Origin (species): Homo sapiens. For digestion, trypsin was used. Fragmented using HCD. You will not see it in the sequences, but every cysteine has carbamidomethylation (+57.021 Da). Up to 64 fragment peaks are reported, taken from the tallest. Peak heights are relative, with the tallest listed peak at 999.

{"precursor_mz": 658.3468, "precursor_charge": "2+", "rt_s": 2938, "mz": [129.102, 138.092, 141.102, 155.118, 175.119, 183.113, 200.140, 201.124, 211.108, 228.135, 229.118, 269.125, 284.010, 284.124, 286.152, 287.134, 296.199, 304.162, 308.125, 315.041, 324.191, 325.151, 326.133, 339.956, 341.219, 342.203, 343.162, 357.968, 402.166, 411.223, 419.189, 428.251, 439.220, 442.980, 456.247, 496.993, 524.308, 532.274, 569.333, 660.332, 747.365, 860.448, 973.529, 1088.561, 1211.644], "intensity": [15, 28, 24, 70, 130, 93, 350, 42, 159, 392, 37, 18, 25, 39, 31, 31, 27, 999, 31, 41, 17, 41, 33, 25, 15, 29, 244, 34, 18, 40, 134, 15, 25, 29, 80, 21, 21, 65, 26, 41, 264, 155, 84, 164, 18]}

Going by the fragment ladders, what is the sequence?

The precursor is at m/z 658.3468, its charge is 2+, and its neutral mass is 1314.679 Da.

y ions in order from the C-terminus, measured from water plus a proton (19.018):
y1 175.119: +156.101 = R
y2 304.162: +129.043 = E
y3 419.189: +115.027 = perhaps D
y4 532.274: +113.085 = L/I
y5 660.332: +128.058 = Q
y6 747.365: +87.033 = S
y7 860.448: +113.083 = L/I
y8 973.529: +113.081 = L/I
y9 1088.561: +115.032 = D
From the last y ion up to MH+: 227.13 = tentatively A + R, or L/I + N, or Q + V, order unknown

b ladder as read from the N-terminus, with a proton (1.007) as the base:
b2 228.135: +227.128 = tentatively A + R, or L/I + N, or Q + V, order unknown
b3 343.162: +115.027 = D
b4 456.247: +113.085 = L/I
b5 569.333: +113.086 = L/I

These steps get as far as <227.128>DLLSQL<115.027>ER, leaving the gaps open. Each L may be isoleucine.

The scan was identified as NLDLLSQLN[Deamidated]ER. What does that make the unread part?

The gap of 227.128 is NL, calculated 227.127.
The gap of 115.027 is N[Deamidated], calculated 115.027.
Whole peptide: calculated 1314.678 Da, measured 1314.679.

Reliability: 99%
Marked peaks: 175.119 = y1+ | 183.113 = int(LS-H2O) | 200.140 = a2+ | 201.124 = int(LS) | 211.108 = b2-NH3+ | 228.135 = b2+ | 229.118 = int(LD) | 286.152 = y2-H2O+ | 287.134 = y2-NH3+ | 304.162 = y2+ | 325.151 = b3-H2O+ | 326.133 = b3-NH3+ | 342.203 = int(LDL) | 343.162 = b3+ | 402.166 = y3-NH3+ | 419.189 = y3+ | 428.251 = a4+ | 439.220 = b4-NH3+ | 456.247 = b4+ | 532.274 = y4+ | 569.333 = b5+ | 660.332 = y5+ | 747.365 = y6+ | 860.448 = y7+ | 973.529 = y8+ | 1088.561 = y9+